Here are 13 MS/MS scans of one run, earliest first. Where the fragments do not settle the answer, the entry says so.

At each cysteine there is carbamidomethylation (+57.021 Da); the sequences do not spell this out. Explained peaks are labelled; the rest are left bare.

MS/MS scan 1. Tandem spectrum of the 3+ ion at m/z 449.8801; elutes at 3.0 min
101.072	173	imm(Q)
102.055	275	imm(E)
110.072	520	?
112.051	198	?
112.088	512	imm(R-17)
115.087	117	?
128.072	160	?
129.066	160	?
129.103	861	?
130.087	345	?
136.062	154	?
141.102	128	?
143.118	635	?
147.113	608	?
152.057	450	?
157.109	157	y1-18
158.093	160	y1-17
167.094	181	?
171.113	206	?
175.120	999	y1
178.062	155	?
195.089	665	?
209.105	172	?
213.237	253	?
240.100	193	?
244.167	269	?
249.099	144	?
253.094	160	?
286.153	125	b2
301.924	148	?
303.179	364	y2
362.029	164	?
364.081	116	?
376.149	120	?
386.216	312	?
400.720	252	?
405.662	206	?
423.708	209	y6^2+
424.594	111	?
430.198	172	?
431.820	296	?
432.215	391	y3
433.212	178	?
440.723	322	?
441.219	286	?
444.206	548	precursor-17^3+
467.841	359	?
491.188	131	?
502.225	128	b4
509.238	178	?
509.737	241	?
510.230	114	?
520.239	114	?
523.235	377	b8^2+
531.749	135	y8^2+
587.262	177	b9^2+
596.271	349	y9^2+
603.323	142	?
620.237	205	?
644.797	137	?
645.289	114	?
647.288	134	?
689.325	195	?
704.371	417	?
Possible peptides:
* RESEREEEQR: confident
Calculated monoisotopic mass: 1346.6175 Da
Mass error: +0.7 ppm
From protein: Epidermal growth factor receptor substrate 15 (EPS15, P42566)
Neutral mass: 1346.618 Da

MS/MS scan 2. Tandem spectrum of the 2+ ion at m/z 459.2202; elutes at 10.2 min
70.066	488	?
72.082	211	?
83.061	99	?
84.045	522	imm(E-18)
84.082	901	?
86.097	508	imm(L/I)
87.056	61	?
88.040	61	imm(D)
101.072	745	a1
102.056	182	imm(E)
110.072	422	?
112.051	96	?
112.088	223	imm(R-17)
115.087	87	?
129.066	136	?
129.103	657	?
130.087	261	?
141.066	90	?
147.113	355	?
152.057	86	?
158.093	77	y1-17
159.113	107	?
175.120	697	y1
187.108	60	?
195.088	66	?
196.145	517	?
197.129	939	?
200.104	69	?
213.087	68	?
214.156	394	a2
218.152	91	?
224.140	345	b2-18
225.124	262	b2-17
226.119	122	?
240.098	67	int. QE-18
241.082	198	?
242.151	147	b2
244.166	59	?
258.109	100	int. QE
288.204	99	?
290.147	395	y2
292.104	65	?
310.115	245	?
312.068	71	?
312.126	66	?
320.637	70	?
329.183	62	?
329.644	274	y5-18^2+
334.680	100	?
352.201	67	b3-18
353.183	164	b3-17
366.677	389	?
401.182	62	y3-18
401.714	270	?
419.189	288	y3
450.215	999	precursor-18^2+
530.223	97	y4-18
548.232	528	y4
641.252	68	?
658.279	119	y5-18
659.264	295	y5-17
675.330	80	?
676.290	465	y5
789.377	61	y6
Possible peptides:
* QLQEEDR: confident
Calculated monoisotopic mass: 916.4250 Da
Mass error: +0.9 ppm
From protein: Calcium uniporter protein, mitochondrial (MCU, Q8NE86)
Neutral mass: 916.426 Da

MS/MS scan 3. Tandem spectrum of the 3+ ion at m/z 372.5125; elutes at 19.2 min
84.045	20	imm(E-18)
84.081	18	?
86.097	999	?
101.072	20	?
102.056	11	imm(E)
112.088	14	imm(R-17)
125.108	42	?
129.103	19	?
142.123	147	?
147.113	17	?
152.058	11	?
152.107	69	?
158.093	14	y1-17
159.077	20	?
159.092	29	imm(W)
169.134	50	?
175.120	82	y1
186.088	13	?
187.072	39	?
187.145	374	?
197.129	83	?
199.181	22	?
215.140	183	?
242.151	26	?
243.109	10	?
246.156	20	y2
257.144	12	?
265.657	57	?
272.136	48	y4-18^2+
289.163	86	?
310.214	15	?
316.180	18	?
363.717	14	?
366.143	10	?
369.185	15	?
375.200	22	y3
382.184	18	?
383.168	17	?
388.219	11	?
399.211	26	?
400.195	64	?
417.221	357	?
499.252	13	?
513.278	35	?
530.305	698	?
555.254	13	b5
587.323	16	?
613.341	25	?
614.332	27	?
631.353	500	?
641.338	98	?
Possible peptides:
* RPDEGWEAR: fairly confident
Calculated monoisotopic mass: 1114.5156 Da
Mass error: +0.1 ppm
From protein: SUN domain-containing protein 2 (SUN2, Q9UH99)
Neutral mass: 1114.516 Da

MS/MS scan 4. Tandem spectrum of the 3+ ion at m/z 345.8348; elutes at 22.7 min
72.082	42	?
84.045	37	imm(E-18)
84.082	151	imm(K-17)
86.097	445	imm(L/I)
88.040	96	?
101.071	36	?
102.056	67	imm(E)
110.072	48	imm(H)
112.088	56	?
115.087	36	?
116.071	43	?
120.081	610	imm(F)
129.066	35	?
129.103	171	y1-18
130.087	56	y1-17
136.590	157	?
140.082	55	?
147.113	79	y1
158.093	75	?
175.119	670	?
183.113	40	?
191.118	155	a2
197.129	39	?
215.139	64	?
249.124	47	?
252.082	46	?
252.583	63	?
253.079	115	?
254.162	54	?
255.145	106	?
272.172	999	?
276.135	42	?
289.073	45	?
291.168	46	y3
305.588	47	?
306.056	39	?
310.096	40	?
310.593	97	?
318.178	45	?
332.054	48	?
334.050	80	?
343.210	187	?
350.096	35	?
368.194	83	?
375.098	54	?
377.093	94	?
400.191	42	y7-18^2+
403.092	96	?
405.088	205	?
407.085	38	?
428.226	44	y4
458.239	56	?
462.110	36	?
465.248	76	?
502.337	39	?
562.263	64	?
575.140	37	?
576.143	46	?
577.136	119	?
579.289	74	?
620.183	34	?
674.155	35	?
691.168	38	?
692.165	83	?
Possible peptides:
* AFELM(ox)HSGK: fairly confident
Calculated monoisotopic mass: 1034.4855 Da
Mass error: -2.8 ppm
From protein: Alcohol dehydrogenase class-3 (ADH5, P11766)
Neutral mass: 1034.483 Da

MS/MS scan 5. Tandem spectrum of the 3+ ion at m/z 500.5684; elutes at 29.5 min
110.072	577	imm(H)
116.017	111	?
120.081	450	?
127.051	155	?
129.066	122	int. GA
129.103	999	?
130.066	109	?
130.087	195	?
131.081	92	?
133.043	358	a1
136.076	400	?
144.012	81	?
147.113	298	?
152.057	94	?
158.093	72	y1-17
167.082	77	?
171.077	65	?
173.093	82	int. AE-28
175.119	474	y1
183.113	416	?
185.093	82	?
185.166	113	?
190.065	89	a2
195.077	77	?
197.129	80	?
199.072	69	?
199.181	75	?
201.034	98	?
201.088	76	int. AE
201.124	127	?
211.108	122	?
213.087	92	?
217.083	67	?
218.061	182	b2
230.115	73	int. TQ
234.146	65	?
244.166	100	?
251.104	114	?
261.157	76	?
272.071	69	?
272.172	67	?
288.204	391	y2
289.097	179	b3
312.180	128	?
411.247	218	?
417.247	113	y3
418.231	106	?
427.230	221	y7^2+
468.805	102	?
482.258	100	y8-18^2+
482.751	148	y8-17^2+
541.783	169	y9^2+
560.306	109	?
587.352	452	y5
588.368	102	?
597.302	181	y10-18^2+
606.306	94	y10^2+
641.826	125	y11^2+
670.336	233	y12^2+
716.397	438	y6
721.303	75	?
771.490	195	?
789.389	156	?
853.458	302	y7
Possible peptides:
* CGAETQHEGLELR: confident
Calculated monoisotopic mass: 1498.6834 Da
Mass error: -0.0 ppm
From protein: Guanine nucleotide-exchange factor SEC12 (PREB, Q9HCU5)
Neutral mass: 1498.683 Da

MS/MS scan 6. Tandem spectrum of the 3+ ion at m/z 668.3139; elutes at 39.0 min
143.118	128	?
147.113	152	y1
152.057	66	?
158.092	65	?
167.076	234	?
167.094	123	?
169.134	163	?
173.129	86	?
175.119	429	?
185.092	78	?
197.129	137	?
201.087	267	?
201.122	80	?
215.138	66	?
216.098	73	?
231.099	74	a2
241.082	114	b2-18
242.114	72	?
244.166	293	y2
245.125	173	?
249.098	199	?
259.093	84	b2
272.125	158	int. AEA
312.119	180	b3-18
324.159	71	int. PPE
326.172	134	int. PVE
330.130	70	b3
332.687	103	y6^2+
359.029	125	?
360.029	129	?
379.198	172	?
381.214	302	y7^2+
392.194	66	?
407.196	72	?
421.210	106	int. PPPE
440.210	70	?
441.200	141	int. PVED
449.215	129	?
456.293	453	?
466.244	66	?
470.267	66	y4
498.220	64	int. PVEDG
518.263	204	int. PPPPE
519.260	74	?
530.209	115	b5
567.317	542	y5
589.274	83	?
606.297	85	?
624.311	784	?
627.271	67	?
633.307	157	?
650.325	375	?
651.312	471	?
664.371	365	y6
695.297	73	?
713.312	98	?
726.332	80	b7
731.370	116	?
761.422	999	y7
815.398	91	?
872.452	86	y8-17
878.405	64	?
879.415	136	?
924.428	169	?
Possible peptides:
* EEAEAPVEDGSQPPPPEPK: confident
Calculated monoisotopic mass: 2001.9167 Da
Mass error: +1.6 ppm
From protein: Hypoxia up-regulated protein 1 (HYOU1, Q9Y4L1)
Neutral mass: 2001.920 Da

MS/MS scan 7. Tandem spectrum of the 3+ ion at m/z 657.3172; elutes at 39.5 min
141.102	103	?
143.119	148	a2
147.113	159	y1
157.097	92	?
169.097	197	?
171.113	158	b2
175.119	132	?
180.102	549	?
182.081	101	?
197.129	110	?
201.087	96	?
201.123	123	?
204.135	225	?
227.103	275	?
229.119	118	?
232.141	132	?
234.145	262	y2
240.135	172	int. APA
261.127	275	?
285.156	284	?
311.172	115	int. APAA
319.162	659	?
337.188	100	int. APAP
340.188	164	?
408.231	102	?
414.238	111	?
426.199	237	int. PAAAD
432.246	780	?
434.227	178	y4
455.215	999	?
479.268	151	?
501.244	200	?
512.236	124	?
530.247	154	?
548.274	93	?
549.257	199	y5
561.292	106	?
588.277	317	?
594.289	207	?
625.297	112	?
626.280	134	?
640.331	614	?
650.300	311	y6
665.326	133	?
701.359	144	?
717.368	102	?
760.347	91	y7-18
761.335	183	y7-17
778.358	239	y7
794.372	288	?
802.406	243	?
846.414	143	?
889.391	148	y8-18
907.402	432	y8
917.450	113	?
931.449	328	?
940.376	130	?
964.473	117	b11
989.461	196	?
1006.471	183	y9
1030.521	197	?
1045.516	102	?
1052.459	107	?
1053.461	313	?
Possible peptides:
* VAPAPAAADAEVEQTDAESK: fairly confident
Calculated monoisotopic mass: 1968.9276 Da
Mass error: +1.1 ppm
From protein: A-kinase anchor protein 8 (AKAP8, O43823)
Neutral mass: 1968.930 Da
Likely also present: GVQVETISPGDGR (2+), giving b2 157.097, y1 175.119, y2 232.141, b3 285.156, y5 501.244, y6 588.277, y7 701.359, y8 802.406, y9 931.449, y10 1030.521

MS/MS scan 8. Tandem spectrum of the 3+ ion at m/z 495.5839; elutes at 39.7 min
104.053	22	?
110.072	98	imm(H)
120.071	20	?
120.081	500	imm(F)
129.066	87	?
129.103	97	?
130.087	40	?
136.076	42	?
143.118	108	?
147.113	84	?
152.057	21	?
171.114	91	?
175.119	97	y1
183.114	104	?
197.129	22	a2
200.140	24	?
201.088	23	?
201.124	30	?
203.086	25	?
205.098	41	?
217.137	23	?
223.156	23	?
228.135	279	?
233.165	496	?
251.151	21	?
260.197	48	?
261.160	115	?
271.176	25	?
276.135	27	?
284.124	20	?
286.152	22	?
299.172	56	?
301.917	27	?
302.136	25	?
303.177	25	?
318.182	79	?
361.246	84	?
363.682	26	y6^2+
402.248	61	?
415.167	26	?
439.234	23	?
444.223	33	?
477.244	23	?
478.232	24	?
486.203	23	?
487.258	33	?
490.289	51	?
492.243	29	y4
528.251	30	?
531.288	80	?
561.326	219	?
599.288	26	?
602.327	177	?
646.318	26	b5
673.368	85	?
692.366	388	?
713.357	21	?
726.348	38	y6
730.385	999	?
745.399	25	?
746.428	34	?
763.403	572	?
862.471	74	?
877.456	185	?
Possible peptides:
* (pyro)-QLFHHLPHETSR: fairly confident
Calculated monoisotopic mass: 1483.7320 Da
Mass error: -1.5 ppm
From protein: E3 SUMO-protein ligase RanBP2 (RANBP2, P49792)
Neutral mass: 1483.730 Da

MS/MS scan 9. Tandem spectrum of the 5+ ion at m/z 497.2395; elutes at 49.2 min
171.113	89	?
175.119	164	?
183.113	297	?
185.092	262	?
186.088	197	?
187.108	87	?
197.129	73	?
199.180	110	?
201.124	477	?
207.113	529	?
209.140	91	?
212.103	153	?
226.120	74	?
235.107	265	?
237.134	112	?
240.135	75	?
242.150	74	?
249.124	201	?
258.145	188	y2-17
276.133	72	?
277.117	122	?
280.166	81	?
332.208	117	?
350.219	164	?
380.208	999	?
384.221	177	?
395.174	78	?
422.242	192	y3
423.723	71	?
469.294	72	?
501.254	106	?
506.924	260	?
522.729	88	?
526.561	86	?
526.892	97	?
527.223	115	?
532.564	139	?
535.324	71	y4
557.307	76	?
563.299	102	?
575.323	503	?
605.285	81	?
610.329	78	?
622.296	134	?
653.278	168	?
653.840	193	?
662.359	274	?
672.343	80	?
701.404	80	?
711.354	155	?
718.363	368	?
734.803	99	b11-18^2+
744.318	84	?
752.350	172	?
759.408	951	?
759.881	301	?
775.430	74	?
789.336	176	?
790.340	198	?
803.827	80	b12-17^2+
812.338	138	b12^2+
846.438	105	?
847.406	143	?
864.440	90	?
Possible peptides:
* FNHEQHEYYHTHIPNIFQK: tentative
Neutral mass: 2481.161 Da

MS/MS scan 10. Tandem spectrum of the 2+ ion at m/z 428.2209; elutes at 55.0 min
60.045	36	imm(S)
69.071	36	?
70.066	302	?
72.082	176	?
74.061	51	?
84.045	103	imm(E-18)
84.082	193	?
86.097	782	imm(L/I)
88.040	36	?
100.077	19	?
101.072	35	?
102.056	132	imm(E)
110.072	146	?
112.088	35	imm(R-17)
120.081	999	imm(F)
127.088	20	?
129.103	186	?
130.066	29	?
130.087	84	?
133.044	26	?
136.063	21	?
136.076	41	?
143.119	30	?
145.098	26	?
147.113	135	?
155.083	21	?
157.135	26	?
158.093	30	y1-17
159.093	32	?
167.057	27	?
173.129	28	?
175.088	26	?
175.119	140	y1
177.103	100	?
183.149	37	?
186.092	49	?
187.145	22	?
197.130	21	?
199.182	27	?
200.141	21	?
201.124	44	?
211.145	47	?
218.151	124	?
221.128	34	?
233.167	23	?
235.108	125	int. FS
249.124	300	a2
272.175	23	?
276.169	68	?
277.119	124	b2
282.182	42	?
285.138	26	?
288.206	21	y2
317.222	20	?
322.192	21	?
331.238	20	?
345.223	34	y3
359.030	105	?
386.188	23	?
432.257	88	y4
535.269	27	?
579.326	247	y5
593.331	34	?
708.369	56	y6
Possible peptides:
* FEFSGLR: confident
Calculated monoisotopic mass: 854.4287 Da
Mass error: -1.6 ppm
From protein: Nck-associated protein 1-like (NCKAP1L, P55160)
Neutral mass: 854.427 Da

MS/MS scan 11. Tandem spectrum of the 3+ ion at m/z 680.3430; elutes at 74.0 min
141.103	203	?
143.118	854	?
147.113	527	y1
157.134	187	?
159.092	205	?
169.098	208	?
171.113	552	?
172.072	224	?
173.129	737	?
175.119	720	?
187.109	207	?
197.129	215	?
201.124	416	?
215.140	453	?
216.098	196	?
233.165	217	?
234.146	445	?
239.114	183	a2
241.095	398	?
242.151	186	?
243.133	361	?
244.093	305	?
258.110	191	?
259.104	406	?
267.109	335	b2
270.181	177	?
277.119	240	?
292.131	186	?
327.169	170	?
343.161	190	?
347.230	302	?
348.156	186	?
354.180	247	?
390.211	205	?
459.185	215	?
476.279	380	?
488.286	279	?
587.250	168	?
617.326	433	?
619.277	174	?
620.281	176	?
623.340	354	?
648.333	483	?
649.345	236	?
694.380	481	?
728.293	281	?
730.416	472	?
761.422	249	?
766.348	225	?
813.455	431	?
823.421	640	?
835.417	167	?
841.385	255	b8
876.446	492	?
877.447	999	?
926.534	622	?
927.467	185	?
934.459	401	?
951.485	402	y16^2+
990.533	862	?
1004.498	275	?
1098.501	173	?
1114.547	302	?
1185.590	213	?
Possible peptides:
* HEYGSPGILEFFHHQLK: fairly confident
Calculated monoisotopic mass: 2038.0061 Da
Mass error: +0.5 ppm
Neutral mass: 2038.007 Da
Likely also present: GIVDQSQQAYQEAFEISK (3+), giving b2 171.113, y2 234.146, b3 270.181, y3 347.230, y5 623.340, y6 694.380, y7 823.421, y9 1114.547

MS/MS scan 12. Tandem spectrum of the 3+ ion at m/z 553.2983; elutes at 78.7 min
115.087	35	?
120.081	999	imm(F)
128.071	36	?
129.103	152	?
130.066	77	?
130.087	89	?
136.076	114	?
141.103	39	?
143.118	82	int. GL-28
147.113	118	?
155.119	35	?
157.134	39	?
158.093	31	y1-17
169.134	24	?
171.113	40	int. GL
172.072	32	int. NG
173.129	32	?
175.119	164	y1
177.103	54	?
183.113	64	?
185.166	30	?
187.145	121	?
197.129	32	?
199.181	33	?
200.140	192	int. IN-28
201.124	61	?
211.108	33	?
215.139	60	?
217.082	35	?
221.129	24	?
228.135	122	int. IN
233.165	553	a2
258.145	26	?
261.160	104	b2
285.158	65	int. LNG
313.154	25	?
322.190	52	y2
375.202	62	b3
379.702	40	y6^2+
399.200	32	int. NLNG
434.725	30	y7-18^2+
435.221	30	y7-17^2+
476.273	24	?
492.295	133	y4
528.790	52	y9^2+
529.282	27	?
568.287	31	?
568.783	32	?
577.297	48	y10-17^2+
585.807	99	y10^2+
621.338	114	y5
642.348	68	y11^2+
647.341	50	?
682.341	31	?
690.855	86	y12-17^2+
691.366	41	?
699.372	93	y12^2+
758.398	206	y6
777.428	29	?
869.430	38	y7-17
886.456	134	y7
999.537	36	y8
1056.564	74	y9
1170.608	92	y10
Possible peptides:
* FINLNGLQHEGIFR: confident
Calculated monoisotopic mass: 1656.8736 Da
Mass error: -0.3 ppm
From protein: Rho GTPase-activating protein 4 (ARHGAP4, P98171)
Neutral mass: 1656.873 Da

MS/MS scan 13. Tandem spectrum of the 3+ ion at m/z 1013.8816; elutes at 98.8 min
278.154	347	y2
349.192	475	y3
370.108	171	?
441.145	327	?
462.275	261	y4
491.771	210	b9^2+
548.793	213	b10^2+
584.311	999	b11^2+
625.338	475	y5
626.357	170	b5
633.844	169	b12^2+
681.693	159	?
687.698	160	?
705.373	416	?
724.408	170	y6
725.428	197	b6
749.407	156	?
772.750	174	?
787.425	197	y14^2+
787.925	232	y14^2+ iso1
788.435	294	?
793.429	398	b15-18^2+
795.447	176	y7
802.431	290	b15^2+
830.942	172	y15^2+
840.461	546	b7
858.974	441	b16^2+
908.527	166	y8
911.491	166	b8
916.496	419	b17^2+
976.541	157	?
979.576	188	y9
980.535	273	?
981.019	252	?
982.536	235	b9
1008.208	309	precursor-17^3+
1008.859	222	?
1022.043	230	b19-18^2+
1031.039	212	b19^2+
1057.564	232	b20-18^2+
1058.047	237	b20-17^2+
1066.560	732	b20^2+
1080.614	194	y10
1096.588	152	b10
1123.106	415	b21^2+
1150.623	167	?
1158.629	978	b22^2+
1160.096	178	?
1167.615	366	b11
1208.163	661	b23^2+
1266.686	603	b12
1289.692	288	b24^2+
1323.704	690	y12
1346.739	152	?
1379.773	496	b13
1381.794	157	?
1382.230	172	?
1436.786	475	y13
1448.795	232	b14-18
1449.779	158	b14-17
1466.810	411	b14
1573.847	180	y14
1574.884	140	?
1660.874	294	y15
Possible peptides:
* RLNEIVDAANAVISHIDQTALAVYIAMK: confident
Calculated monoisotopic mass: 3038.6223 Da
Mass error: +0.2 ppm
From protein: Tripeptidyl-peptidase 2 (TPP2, P29144)
Neutral mass: 3038.623 Da

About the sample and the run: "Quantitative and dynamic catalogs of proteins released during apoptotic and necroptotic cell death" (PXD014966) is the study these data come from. Organism: Homo sapiens. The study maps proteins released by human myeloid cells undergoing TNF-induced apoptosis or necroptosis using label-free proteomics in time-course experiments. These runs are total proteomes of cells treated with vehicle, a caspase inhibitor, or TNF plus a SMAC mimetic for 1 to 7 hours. Experimental condition: treatment: vehicle (DMSO); time: 7 h; method: label-free. Enzymatic digestion was performed using trypsin. Peptide fragmentation: HCD.